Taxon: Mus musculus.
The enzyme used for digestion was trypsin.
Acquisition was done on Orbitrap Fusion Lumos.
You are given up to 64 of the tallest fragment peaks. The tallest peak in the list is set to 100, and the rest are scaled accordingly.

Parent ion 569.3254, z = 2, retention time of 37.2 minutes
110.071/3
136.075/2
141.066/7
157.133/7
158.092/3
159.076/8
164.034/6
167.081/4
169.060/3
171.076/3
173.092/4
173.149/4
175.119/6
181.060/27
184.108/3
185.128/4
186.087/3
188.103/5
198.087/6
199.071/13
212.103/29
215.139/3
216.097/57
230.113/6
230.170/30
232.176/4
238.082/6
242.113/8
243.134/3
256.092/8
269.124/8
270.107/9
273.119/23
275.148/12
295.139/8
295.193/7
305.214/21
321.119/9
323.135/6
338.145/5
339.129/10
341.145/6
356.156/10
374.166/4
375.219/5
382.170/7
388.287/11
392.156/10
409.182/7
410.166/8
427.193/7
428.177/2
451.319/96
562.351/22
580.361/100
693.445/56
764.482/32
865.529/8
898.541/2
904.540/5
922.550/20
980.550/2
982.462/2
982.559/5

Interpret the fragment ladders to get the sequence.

Precursor m/z 569.3254 at 2+ works out to 1136.636 Da neutral mass.

y series, read from the C-terminus, starting from water plus a proton (19.018):
y1 451.319: +432.301 = K(+304.21)
y2 580.361: +129.042 = E
y3 693.445: +113.084 = L/I
y4 764.482: +71.037 = A
y5 865.529: +101.047 = T
y6 922.550: +57.021 = G
The gap from the last y ion to the whole peptide (MH+) is 215.09, which corresponds to a gap, perhaps N + T, or Q + S

b ladder from the N-terminus, baseline proton = 1.007:
b2 216.097: +215.090 = a gap, perhaps N + T, or Q + S
b3 273.119: +57.022 = G
b4 374.166: +101.047 = T

So far the sequence reads <gap 215.090>GTALEK[+304.2071], with masses in place of the unread parts. L = Leu or Ile.

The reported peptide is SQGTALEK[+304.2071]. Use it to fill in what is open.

- SQ: calculated 215.091, observed 215.090
The peptide's calculated mass is 1136.636 Da.

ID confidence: near certain
Assigned peaks: 141.066: int(GT-H2O) | 157.133: int(AL-CO) | 158.092: int(QG-CO) | 159.076: int(GT) | 173.092: int(TA) | 185.128: int(AL) | 186.087: int(QG) | 188.103: a2 | 198.087: b2-H2O | 199.071: b2-NH3 | 212.103: int(GTA-H2O) | 215.139: int(LE-CO) | 216.097: b2 | 230.113: int(GTA) | 243.134: int(LE) | 256.092: b3-NH3 | 273.119: b3 | 305.214: intact tag | 356.156: b4-H2O | 374.166: b4 | 427.193: b5-H2O | 428.177: b5-NH3 | 451.319: y1 | 562.351: y2-H2O | 580.361: y2 | 693.445: y3 | 764.482: y4 | 865.529: y5 | 904.540: y6-H2O | 922.550: y6